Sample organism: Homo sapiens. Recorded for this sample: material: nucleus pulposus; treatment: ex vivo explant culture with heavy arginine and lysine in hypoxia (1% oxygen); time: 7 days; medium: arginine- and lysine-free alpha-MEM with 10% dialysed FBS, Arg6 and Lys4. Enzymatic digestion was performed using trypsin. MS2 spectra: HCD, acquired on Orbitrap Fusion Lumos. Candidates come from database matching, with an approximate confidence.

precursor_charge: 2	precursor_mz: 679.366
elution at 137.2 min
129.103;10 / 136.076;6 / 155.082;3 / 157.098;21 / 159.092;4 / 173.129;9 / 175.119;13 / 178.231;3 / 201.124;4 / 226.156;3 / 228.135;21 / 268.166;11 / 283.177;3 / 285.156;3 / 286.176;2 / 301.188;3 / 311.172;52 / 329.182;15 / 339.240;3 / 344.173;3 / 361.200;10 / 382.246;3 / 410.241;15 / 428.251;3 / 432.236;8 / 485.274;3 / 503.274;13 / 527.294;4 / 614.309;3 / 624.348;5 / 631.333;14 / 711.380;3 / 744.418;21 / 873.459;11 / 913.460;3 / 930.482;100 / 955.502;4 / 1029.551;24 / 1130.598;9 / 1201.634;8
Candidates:
- [Carbamyl]-LATVGELQAAWR, probability 0.90
Elemental formula: C60H96N18O18 | Calculated mass: 1356.7150 Da | Matched intensity: 87% | Backbone bonds with an ion: 11 of 11 | Taxon: Homo sapiens
Peak assignments:
m/z 129.103: a1
m/z 157.098: b1
m/z 159.092: Imm-W
m/z 173.129: int TV-CO
m/z 175.119: y1
m/z 201.124: int TV
m/z 228.135: b2
m/z 301.188: a3
m/z 311.172: b3-H2O
m/z 329.182: b3
m/z 344.173: y2-NH3
m/z 361.200: y2
m/z 410.241: b4-H2O
m/z 428.251: b4
m/z 432.236: y3
m/z 485.274: b5
m/z 503.274: y4
m/z 631.333: y5
m/z 744.418: y6
m/z 873.459: y7
m/z 913.460: y8-NH3
m/z 930.482: y8
m/z 1029.551: y9
m/z 1130.598: y10
m/z 1201.634: y11